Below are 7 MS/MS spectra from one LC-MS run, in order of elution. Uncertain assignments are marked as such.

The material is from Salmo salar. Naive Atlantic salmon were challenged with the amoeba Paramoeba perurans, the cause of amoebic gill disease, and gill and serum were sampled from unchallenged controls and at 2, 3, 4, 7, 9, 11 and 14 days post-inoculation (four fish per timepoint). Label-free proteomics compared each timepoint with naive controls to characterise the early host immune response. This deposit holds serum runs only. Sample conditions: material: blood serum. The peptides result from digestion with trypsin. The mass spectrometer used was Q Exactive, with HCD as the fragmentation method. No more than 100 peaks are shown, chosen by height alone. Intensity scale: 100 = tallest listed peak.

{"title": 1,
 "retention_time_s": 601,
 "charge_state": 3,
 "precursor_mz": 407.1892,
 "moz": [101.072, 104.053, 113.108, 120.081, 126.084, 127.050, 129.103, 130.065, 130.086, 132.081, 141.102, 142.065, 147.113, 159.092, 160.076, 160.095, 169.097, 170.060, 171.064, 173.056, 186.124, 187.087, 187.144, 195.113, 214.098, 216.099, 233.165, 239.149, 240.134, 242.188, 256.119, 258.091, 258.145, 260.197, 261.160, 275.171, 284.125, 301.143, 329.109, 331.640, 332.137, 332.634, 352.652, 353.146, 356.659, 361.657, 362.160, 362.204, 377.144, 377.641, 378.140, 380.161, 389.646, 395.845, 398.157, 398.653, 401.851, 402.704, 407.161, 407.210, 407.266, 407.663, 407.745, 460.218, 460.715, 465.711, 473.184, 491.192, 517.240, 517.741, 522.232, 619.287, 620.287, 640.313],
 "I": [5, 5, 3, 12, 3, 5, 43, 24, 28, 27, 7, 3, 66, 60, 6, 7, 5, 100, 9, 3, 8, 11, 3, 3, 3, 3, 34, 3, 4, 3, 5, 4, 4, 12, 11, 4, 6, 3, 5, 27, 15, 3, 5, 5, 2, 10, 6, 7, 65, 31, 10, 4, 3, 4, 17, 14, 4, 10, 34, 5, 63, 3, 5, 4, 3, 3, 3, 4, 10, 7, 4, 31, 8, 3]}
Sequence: WNDK(cam)PC(cam)SQK - 75%; alternatively another sequence or form - 25%
Peak assignments: 147.113 -> y1; 159.092 -> imm(W); 129.103 -> y1-H2O; 619.287 -> y5; 130.086 -> y1-NH3; 517.240 -> y8^2; 402.704 -> y6^2; 620.287 -> y5 iso1; 160.095 -> imm(W) iso1; 517.741 -> y8^2 iso1; 362.204 -> y3; 101.072 -> imm(Q); 258.145 -> y2-NH3; 460.218 -> y7^2; 275.171 -> y2; 522.232 -> y4; 473.184 -> PC(cam)SQ internal; 301.143 -> b4^2

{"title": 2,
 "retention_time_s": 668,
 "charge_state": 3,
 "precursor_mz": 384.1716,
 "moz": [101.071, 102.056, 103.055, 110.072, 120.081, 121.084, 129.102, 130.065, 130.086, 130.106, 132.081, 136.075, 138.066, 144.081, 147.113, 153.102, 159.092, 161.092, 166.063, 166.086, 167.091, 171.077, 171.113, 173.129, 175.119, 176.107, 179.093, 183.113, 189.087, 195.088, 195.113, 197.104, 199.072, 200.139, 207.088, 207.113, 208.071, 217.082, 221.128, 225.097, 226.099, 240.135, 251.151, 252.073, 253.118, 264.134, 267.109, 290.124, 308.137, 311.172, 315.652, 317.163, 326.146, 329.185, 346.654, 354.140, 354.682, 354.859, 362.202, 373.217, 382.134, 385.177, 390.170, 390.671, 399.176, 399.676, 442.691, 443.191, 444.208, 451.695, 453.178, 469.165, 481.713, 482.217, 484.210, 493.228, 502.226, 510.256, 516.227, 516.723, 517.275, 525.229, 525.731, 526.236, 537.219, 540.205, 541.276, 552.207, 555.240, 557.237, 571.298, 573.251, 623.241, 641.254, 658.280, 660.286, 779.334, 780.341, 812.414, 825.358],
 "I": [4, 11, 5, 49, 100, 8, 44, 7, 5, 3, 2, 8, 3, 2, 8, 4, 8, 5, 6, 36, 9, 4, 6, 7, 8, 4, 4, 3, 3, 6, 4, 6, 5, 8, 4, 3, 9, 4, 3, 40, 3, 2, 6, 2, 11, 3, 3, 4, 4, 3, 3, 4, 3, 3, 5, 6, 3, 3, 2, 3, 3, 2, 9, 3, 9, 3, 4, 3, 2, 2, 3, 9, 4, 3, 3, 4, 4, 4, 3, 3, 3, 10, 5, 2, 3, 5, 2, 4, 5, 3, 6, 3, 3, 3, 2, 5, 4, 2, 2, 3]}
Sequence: TSHEDAKESF - 99%
Peak assignments: 120.081 -> imm(F); 110.072 -> imm(H); 166.086 -> y1; 253.118 -> y2; 102.056 -> imm(E); 525.229 -> y9^2; 469.165 -> SHED internal; 167.091 -> y1 iso1; 121.084 -> imm(F) iso1; 354.140 -> SHE internal; 525.731 -> y9^2 iso1; 161.092 -> a2; 510.256 -> y4; 171.077 -> b2-H2O; 308.137 -> b3-H2O; 493.228 -> y4-NH3; 481.713 -> y8^2; 552.207 -> b5-H2O; 825.358 -> y7; 623.241 -> b6-H2O; 484.210 -> b9-H2O^2; 189.087 -> b2; 382.134 -> HED internal; 326.146 -> b3; 482.217 -> y8^2 iso1; 516.723 -> y9-NH3^2; 516.227 -> y9-H2O^2; 641.254 -> b6; 526.236 -> y9^2 iso2; 444.208 -> EDAK internal

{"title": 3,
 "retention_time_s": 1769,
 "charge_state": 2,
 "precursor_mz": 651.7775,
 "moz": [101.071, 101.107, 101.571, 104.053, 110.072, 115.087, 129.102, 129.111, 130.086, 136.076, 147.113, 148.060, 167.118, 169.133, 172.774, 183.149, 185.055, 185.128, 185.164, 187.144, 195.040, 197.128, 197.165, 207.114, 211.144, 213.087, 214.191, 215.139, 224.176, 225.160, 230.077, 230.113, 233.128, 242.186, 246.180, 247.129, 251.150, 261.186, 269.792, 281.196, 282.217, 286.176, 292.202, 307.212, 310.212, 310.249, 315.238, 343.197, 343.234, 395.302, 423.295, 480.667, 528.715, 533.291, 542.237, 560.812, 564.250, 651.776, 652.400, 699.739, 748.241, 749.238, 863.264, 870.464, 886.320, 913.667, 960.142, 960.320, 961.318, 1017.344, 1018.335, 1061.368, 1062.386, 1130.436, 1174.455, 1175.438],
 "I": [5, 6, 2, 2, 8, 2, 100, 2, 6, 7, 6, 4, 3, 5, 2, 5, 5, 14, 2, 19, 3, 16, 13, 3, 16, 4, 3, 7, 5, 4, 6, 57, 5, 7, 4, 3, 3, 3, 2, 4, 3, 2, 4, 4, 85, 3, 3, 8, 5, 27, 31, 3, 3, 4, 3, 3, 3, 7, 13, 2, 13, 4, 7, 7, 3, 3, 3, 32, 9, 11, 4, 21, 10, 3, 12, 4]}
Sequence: KITPDMMGC(cam)VE, carrying a sodium ion in place of a proton (+21.982 Da) at an undetermined site - 90%
Peak assignments: 960.320 -> y8; 1061.368 -> y9; 1174.455 -> y10; 961.318 -> y8 iso1; 651.776 -> p^2; 863.264 -> y7; 242.186 -> b2; 101.107 -> a1; 343.234 -> b3; 224.176 -> b2-H2O; 148.060 -> y1; 225.160 -> b2-NH3; 214.191 -> a2; 528.715 -> b9^2; 315.238 -> a3; 247.129 -> y2; 104.053 -> imm(M)

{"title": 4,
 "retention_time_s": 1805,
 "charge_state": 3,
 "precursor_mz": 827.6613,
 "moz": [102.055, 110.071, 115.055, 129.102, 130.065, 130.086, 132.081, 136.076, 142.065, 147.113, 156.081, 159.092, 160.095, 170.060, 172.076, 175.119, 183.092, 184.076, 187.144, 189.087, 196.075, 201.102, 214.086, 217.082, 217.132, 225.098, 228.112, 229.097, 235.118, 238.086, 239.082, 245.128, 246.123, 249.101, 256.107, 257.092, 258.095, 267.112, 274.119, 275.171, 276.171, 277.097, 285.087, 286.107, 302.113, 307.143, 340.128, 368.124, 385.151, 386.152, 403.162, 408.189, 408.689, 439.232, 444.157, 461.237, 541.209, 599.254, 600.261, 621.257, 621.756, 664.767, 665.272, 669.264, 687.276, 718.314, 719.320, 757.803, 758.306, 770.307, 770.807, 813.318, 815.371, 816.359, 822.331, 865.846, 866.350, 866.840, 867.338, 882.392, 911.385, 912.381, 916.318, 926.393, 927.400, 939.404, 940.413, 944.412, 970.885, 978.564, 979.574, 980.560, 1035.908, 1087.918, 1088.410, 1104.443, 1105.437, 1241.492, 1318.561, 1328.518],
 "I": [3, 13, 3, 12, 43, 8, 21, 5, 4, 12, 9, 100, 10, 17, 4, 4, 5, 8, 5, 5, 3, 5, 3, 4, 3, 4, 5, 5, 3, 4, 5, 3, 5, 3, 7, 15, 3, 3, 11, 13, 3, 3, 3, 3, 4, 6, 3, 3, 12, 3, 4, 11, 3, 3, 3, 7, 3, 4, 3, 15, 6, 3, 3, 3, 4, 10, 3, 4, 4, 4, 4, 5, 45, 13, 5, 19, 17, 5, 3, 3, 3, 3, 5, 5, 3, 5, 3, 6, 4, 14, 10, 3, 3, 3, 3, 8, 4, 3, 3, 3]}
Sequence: no peptide assigned

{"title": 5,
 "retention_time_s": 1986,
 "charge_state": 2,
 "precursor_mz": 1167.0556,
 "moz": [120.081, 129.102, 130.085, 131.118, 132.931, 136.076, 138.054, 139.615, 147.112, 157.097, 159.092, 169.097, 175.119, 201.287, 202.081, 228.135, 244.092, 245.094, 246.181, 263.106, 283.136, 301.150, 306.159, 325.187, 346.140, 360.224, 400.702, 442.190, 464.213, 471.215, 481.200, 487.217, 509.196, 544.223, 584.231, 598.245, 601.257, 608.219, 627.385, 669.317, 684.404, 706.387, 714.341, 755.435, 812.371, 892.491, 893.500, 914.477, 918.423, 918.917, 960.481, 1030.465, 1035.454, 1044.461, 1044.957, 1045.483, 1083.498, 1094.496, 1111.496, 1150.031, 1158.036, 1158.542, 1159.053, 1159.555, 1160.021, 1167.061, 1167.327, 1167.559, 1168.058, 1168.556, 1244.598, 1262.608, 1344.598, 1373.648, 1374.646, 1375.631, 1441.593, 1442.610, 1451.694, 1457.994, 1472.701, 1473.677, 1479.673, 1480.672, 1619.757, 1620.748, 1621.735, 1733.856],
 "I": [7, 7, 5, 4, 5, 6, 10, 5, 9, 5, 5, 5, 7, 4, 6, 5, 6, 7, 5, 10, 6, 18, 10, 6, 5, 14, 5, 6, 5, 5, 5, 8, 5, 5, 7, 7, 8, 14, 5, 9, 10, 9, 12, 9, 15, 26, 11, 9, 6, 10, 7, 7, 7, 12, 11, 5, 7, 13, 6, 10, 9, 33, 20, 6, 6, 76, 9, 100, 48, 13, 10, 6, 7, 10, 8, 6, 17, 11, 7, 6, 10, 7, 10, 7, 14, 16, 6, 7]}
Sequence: VGSNENIFVESQDHAGGPLNVK with a sodium ion in place of a proton (+21.982 Da); the site is not settled - 90%
Peak assignments: 1167.559 -> p^2 iso1; 1167.061 -> p^2; 1168.058 -> p^2 iso2; 1158.542 -> p-NH3^2; 892.491 -> y9; 1159.053 -> p-NH3^2 iso1; 1441.593 -> b13; 1620.748 -> y15 iso1; 1619.757 -> y15; 360.224 -> y3; 1168.556 -> p^2 iso3; 1044.461 -> b20^2; 714.341 -> b7; 893.500 -> y9 iso1; 1044.957 -> b20^2 iso1; 1244.598 -> y12; 1373.648 -> y13; 684.404 -> y7; 1472.701 -> y14; 755.435 -> y8; 1158.036 -> p-H2O^2; 147.112 -> y1; 1374.646 -> y13 iso1; 601.257 -> b6; 487.217 -> b5; 129.102 -> a2; 120.081 -> imm(F); 584.231 -> b6-NH3; 1035.454 -> b20-H2O^2; 960.481 -> b9; 202.081 -> SN internal; 1159.555 -> p-NH3^2 iso2; 325.187 -> PLN internal; 244.092 -> NE internal; 1045.483 -> y19^2; 228.135 -> NI internal; 157.097 -> b2; 627.385 -> y6; 246.181 -> y2; 130.085 -> y1-NH3

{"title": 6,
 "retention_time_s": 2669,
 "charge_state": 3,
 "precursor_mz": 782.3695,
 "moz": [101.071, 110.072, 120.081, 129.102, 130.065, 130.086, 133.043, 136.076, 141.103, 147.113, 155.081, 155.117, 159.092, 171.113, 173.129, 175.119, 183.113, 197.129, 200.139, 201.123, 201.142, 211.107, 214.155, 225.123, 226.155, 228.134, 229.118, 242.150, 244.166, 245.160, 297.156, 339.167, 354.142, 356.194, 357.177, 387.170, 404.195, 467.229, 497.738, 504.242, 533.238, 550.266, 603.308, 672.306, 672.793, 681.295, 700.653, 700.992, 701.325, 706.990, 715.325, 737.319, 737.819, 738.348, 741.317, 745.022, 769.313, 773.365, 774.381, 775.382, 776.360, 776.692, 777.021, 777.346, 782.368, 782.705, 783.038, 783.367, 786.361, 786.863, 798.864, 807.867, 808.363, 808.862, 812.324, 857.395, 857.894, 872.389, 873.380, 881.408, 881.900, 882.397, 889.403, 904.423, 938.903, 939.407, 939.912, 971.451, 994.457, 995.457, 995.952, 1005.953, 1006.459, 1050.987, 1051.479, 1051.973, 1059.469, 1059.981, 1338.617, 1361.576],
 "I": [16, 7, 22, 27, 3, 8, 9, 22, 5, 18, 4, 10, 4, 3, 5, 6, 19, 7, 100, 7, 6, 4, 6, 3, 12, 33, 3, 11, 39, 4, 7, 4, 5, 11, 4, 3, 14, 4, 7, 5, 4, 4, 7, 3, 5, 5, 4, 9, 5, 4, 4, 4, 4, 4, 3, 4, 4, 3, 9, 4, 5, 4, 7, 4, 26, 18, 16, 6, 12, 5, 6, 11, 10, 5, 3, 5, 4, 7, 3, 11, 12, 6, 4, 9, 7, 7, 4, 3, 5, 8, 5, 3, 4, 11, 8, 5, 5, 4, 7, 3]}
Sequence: no reliable match

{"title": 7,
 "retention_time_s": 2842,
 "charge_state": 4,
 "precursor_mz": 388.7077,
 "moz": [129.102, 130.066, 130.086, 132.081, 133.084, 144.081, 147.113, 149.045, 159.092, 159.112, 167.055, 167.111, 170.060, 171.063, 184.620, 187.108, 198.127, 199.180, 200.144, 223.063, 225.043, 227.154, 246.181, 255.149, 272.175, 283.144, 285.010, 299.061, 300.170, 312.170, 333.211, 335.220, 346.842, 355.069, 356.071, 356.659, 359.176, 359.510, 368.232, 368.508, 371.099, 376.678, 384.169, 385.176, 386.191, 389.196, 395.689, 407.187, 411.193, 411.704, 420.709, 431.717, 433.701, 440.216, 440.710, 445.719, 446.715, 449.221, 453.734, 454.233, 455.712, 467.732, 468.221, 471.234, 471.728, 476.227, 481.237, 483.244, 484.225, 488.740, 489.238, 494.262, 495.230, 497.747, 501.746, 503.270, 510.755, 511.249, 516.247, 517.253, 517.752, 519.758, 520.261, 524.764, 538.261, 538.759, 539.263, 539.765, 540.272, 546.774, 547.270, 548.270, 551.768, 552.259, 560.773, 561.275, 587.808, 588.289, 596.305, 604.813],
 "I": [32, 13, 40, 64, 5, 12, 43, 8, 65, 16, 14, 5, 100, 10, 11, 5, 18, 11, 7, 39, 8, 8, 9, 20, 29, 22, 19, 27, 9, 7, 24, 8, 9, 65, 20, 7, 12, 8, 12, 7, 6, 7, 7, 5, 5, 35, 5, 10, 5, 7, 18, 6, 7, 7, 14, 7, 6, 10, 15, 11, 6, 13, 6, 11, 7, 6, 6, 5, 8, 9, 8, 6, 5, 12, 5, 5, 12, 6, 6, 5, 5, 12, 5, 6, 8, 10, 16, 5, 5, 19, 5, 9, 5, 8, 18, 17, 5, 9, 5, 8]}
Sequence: WILTPTALGEVSVK, carrying a calcium ion in place of two protons (+37.947 Da) at an undetermined site - 90%
Peak assignments: 159.092 -> imm(W); 147.113 -> y1; 130.086 -> y1-NH3; 129.102 -> y1-H2O; 272.175 -> a2; 333.211 -> y3; 420.709 -> y8^2; 510.755 -> y10-H2O^2; 519.758 -> y10^2; 471.234 -> y9^2; 300.170 -> b2; 246.181 -> y2; 376.678 -> y7-NH3^2; 411.704 -> y8-H2O^2; 511.249 -> y10-NH3^2; 167.111 -> y3^2; 520.261 -> y10^2 iso1